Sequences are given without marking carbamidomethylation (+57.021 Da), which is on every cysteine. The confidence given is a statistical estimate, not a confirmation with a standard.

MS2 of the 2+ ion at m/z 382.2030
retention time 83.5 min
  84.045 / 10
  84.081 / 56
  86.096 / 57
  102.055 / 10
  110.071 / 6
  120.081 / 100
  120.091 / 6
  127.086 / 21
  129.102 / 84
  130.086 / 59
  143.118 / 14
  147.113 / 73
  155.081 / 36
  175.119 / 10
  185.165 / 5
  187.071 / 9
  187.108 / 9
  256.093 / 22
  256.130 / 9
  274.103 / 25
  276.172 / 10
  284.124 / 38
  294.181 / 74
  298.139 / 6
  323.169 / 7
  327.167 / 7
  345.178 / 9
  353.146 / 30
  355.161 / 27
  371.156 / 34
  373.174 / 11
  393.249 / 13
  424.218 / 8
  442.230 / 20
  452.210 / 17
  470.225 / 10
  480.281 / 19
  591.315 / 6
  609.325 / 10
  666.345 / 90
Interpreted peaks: {"immonium E-H2O": 84.045, "immonium K-NH3": 84.081, "immonium E": 102.055, "immonium F": 120.081, "a2": 127.086, "y1-H2O": 129.102, "y1-NH3": 130.086, "y1": 147.113, "b2": 155.081, "GE internal": 187.071, "SV internal": 187.108, "GES-H2O internal": 256.093, "a3": 256.130, "GES internal": 274.103, "y2-H2O": 276.172, "b3": 284.124, "y2": 294.181, "b4-H2O": 353.146, "b4": 371.156, "GESV internal": 373.174, "y3": 393.249, "a5": 442.230, "b5-H2O": 452.210, "b5": 470.225, "y4": 480.281, "y5-H2O": 591.315, "y5": 609.325, "y6": 666.345}
Sequences that fit:
* PGESVFK (0.99)
PTMs: none
Bond coverage: 6 of 6
From protein: Elongation factor P (efp, Q1LKN7)
Cleavage: one end was not made by the enzyme

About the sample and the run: This one is from Cupriavidus metallidurans CH34. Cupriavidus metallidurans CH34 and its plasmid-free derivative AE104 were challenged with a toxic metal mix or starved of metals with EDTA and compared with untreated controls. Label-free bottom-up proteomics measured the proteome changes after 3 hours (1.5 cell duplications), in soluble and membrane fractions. Ultrasonication, ultracentrifugation into soluble and membrane fractions, SP3 digestion with trypsin/Lys-C, C18 cleanup; 180 min nanoLC gradient, Orbitrap Exploris 480 with FAIMS, label-free. Recorded for this sample: medium: Tris-buffered mineral salt medium with sodium gluconate. Proteins were subjected to digestion with trypsin. Fragment spectra were generated by HCD and measured on Orbitrap Exploris 480.